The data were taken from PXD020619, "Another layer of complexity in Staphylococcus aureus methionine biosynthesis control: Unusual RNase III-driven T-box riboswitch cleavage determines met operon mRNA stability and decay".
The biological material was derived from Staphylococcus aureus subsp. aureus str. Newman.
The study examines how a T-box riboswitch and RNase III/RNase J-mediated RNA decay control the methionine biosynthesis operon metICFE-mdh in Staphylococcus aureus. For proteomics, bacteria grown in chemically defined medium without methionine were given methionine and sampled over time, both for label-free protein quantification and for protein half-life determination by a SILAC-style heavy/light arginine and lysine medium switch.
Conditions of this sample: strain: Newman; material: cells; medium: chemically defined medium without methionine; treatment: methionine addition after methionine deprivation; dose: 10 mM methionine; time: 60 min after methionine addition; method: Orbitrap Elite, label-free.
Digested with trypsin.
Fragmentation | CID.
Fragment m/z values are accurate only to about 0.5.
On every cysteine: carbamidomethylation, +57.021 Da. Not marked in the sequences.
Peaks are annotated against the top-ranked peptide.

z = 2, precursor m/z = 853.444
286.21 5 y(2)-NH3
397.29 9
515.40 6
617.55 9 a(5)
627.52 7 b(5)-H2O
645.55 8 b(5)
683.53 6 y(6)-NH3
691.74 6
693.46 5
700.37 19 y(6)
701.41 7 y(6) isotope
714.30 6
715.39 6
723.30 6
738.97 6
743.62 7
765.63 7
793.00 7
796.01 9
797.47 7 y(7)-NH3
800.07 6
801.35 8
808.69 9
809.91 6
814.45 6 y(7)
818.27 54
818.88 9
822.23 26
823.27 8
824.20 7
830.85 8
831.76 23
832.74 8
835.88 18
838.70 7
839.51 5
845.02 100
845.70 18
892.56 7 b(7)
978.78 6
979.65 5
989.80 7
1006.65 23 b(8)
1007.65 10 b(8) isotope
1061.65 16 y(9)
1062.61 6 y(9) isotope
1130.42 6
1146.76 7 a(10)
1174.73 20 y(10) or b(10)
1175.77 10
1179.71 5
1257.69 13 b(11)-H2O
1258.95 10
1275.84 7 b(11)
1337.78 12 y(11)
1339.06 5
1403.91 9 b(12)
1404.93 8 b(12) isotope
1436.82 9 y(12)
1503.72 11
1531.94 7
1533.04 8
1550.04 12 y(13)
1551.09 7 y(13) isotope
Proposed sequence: RIVYISCNPATQQR - 99%
Mods: only the fixed ones; Chemical formula: C72H120N24O22S; Calculated mass: 1704.8730 Da; Matched intensity: 33%; Cleavages seen: 8 of 13; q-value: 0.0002; Protein match: Uncharacterized RNA methyltransferase SAV1897 (SAV1897, Q99SY9); Location: 405-418; Species: Staphylococcus aureus